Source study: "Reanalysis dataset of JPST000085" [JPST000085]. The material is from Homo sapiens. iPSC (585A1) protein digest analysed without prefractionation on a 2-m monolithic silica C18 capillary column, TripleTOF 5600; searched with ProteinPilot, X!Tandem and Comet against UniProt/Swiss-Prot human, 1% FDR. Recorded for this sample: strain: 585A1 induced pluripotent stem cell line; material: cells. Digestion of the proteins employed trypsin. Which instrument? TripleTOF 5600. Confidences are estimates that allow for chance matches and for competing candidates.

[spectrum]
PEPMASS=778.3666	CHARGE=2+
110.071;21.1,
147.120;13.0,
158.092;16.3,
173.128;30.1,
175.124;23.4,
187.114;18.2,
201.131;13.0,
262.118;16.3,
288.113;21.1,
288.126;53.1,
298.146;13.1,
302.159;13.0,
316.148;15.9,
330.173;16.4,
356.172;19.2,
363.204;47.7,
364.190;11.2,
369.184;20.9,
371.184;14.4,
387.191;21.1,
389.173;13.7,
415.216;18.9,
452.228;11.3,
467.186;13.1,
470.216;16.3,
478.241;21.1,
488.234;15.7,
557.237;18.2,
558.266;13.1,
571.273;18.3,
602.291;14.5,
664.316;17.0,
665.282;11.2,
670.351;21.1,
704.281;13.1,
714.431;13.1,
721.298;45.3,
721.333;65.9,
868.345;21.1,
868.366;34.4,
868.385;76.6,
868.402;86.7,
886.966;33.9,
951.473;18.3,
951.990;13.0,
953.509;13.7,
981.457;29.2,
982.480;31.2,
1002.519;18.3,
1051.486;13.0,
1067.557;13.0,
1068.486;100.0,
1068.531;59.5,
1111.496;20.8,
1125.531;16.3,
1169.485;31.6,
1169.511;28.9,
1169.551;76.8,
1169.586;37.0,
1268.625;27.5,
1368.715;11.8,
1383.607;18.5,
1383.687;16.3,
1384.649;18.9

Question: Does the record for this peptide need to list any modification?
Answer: No modifications to list.

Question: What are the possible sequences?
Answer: TADVTSLFGGEDTSR
Conf.: secure

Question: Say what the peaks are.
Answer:
- 158.092: y1-NH3
- 262.118: internal FGG
- 288.126: b3
- 363.204: y3
- 369.184: b4-H2O
- 387.191: b4
- 470.216: b5-H2O
- 488.234: b5
- 670.351: b7-H2O
- 704.281: y7-NH3
- 721.298: y7
- 868.385: y8
- 981.457: y9
- 1051.486: y10-NH3
- 1068.486: y10
- 1169.551: y11
- 1268.625: y12

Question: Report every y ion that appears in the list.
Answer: y3, y7, y8, y9, y10, y11 and y12.

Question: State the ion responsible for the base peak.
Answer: m/z 1068.486 is identified as y10, representing the last 10 residues (SLFGGEDTSR), charge 1+.